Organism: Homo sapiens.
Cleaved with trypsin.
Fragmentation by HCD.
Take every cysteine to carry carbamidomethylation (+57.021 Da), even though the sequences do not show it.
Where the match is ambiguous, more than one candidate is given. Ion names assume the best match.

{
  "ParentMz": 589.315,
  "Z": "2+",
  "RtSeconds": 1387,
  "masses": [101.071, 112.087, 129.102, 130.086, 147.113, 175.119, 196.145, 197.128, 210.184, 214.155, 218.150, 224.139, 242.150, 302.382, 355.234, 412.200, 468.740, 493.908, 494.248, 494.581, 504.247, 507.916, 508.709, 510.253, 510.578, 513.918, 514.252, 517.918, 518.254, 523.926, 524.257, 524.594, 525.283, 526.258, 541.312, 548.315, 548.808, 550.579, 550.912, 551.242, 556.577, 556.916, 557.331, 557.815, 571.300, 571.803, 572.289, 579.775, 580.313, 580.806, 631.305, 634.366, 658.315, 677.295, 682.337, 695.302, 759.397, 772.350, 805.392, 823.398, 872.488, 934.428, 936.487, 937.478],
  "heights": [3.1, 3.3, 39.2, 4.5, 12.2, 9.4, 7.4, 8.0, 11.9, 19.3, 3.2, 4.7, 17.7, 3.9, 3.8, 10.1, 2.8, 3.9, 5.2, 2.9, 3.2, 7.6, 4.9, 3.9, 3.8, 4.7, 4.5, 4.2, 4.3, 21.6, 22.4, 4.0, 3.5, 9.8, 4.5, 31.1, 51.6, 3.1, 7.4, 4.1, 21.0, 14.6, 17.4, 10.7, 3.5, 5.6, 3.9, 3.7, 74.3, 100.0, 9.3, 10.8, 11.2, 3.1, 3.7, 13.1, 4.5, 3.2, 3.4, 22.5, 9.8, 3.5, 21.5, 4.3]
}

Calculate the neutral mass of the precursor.
Computed: 1176.615 Da. Method: (m/z − 1.00728) × 2.

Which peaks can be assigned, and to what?
* 101.071 = a1
* 129.102 = y1-H2O
* 130.086 = y1-NH3
* 147.113 = y1
* 214.155 = a2
* 218.150 = y2
* 224.139 = b2-H2O
* 242.150 = b2
* 355.234 = b3
* 412.200 = y7²⁺
* 468.740 = y8²⁺
* 525.283 = y9²⁺
* 580.313 = precursor-H2O²⁺
* 580.806 = precursor-NH3²⁺
* 631.305 = y6-CH4SO
* 677.295 = y6-H2O
* 695.302 = y6
* 759.397 = b6
* 805.392 = y7-H2O
* 823.398 = y7
* 872.488 = y8-CH4SO
* 936.487 = y8

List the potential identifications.
QLIKEM[+15.9949]NSAK
Reliability: 0.99